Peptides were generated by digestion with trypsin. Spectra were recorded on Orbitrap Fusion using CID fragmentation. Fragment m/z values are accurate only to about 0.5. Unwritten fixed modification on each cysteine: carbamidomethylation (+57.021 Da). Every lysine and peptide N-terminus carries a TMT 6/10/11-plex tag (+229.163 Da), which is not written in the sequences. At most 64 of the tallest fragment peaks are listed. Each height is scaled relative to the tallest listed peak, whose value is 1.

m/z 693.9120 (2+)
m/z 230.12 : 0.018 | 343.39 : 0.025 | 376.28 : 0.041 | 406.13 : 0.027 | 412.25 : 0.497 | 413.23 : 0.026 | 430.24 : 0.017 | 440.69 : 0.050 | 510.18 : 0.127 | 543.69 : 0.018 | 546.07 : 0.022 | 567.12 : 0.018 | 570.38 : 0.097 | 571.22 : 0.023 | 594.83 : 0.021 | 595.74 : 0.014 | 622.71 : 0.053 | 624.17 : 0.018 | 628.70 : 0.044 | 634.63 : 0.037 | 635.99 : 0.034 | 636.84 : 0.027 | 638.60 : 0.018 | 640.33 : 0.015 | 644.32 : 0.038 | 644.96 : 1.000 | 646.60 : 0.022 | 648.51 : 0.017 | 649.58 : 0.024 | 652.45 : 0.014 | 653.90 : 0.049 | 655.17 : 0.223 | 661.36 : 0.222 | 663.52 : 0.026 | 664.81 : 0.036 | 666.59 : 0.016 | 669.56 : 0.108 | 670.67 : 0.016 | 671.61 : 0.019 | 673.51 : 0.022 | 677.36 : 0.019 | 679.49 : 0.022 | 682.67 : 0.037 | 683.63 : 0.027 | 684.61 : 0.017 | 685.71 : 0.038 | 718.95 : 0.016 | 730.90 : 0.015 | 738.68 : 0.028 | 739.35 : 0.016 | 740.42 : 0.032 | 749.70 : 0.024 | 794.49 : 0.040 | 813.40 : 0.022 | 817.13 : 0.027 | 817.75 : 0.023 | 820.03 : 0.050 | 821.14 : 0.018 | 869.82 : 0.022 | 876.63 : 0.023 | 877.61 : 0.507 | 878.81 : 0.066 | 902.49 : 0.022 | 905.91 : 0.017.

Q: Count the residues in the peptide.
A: It contains 8 residues.

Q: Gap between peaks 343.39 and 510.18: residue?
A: Subtraction gives 166.79, which matches the residue mass of serine (S) with phosphorylation (167.00).

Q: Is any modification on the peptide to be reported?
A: Yes. Present: phosphorylation on S2.

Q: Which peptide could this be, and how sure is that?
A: LS(+79.97)PPLPPK
Conf.: highly likely, 90%

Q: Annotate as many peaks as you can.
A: 376.28: y1 | 570.38: y3 | 877.61: y6 | 343.39: b1 | 510.18: b2 | 412.25: b2-H3PO4 | 644.96: precursor-H3PO4++ | 413.23: b2-H3PO4 isotope | 571.22: y3 isotope | 878.81: y6 isotope

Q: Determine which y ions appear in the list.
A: y1, y3 and y6.

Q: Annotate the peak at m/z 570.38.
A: m/z 570.38 is labelled y3, which refers to the last 3 residues (PPK), charge 1+.

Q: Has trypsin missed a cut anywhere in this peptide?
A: Missed cleavages: none.

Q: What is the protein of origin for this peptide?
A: Phosphatase and actin regulator 1 (Phactr1, Q2M3X8), residues 236 to 243.